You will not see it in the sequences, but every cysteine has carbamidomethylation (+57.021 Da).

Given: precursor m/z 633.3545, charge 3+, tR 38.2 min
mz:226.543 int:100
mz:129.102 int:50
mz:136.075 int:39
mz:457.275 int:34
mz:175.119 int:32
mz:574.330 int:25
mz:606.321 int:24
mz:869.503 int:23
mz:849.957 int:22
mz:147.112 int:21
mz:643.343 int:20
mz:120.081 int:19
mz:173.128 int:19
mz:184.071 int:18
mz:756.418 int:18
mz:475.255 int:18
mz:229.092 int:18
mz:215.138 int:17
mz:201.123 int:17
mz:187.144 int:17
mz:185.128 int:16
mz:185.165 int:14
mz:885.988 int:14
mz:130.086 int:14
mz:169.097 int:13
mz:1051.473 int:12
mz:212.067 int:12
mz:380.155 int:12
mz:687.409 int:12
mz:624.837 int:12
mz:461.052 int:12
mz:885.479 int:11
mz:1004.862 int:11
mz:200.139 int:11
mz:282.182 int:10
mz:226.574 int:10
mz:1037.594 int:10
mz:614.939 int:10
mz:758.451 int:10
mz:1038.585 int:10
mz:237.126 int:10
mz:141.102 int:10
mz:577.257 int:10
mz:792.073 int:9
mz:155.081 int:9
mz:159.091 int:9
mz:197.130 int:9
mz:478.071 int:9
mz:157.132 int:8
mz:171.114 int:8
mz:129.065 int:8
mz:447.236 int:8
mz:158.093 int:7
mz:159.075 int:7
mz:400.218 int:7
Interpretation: KASGRPELTEAAIVVSGGR (confidence 0.90)
Mods: none | Molecular formula: C80H140N26O27 | Calculated monoisotopic mass: 1897.0381 Da | Bonds covered: 7 of 18 | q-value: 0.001 | Measured neutral mass: 1897.042 Da
Peak identities: 175.119 is y1, 475.255 is y5, 574.330 is y6, 687.409 is y7, 758.451 is y8, 849.957 is y17²⁺, 885.479 is y18²⁺, 200.139 is b2, 606.321 is b12²⁺, 158.093 is y1-NH3

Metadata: The enzyme used for digestion was trypsin. Precursors were fragmented using HCD; instrument: Orbitrap Exploris 480.